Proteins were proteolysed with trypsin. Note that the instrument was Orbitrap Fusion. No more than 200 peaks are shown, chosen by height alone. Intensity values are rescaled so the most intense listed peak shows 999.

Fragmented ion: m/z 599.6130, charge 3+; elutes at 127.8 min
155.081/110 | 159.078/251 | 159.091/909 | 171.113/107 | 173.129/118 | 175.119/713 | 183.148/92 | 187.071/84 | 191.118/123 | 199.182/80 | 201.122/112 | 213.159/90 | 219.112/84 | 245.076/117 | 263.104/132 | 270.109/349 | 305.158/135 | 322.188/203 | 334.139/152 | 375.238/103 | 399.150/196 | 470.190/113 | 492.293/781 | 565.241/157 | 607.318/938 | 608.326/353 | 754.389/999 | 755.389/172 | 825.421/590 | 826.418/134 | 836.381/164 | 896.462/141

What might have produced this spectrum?
GTPGDEASWAAFDAVFR 99%

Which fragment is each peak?
155.081 is PG internal, 159.078 is b_2, 159.091 is Imm-W, 171.113 is AV internal, 175.119 is y_1, 187.071 is DA internal, 191.118 is AF-CO internal, 219.112 is AF internal, 245.076 is DE internal, 263.104 is FD internal, 270.109 is PGD internal, 305.158 is y_2-NH3, 322.188 is y_2, 334.139 is AFD internal, 399.150 is PGDE internal, 470.190 is PGDEA internal, 492.293 is y_4, 607.318 is y_5, 608.326 is y_5 13C, 754.389 is y_6, 755.389 is y_6 13C, 825.421 is y_7, 826.418 is y_7 13C, 896.462 is y_8

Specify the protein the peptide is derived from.
Asp/Glu/Hydantoin racemase family protein (SPO3241, Q5LNG4, Ruegeria pomeroyi), residues 59 to 75.